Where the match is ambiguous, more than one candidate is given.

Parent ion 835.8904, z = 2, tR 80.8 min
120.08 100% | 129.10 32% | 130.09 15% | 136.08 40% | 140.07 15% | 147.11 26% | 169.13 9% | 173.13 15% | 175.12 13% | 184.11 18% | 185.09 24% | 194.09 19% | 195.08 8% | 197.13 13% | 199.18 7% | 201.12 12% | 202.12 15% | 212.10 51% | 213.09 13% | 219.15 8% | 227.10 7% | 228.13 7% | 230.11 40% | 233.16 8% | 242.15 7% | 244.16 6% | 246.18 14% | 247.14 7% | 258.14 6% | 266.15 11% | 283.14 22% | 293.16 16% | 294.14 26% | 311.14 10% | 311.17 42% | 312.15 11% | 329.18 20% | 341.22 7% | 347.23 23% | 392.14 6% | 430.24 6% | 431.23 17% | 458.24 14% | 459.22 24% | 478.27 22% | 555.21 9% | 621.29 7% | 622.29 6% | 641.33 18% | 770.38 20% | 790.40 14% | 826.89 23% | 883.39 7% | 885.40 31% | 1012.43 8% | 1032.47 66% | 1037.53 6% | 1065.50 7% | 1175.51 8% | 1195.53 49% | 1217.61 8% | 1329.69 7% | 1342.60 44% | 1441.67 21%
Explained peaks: imm(F) 120.08 | y1-H2O 129.10 | y1-NH3 130.09 | imm(Y) 136.08 | y1 147.11 | int. TV-CO 173.13 | int. TV 201.12 | a2 202.12 | b2-H2O 212.10 | b2-NH3 213.09 | int. VF-CO 219.15 | b2 230.11 | y2 246.18 | int. VF 247.14 | int. FY-CO 283.14 | int. FY 311.14 | b3-H2O 311.17 | b3 329.18 | y3 347.23 | int. FDE 392.14 | b4-H2O 458.24 | b4-NH3 459.22 | y4 478.27 | int. YFDE 555.21 | b5-NH3 622.29 | y5 641.33 | y6 770.38 | prec-H2O^2 826.89 | b7-H2O 883.39 | y7 885.40 | b8-H2O 1012.43 | y8 1032.47 | b9-H2O 1175.51 | y9 1195.53 | y10 1342.60 | y11 1441.67
Suggested sequence: QTVFYFDEYMTVK [confident]
Modified residues: none
Theoretical neutral mass: 1669.7698 Da
Mass error: -2.1 ppm

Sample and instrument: Material from Nasonia vitripennis was analysed. Peptides were generated by digestion with trypsin. Acquired on Q Exactive HF.